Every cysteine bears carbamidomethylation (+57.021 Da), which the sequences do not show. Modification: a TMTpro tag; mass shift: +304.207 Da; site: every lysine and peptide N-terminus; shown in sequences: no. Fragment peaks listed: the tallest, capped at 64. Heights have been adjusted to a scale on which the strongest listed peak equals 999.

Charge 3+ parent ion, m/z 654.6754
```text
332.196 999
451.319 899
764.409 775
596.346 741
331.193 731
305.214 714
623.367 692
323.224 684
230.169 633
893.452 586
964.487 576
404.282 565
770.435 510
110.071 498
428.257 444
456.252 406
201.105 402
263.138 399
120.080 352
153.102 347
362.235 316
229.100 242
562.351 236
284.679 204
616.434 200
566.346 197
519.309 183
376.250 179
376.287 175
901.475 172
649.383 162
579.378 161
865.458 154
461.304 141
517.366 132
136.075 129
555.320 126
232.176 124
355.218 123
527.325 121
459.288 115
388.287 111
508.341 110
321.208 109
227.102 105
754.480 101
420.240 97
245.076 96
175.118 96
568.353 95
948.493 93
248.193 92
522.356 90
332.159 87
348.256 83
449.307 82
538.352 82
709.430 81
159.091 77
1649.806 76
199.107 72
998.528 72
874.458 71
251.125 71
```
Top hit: VGTSDEAPMFGDK
Reliability: 99%
Calculated mass: 1961.0061 Da; Explained intensity: 40%; Backbone bonds with an ion: 12 of 12; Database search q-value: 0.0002; Protein match: Peptidyl-prolyl cis-trans isomerase FKBP5 (Fkbp5, Q64378); Residues: 40-52; Neutral mass: 1961.004 Da
Peak assignments:
- 451.319: y1
- 764.409: b5
- 305.214: tag ion
- 623.367: y3
- 893.452: b6
- 964.487: b7
- 404.282: b1
- 770.435: y4
- 120.080: imm. F
- 562.351: b3
- 566.346: y2
- 376.287: a1
- 901.475: y5
- 649.383: b4
- 865.458: a6
- 461.304: b2
- 998.528: y6

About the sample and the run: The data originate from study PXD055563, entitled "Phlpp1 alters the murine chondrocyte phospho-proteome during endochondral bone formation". Sample: Mus musculus. Recorded for this sample: material: chondrocytes; extract: total protein (unenriched); fraction: 11. enzyme=trypsin. The mass spectrometer was Orbitrap Fusion Lumos.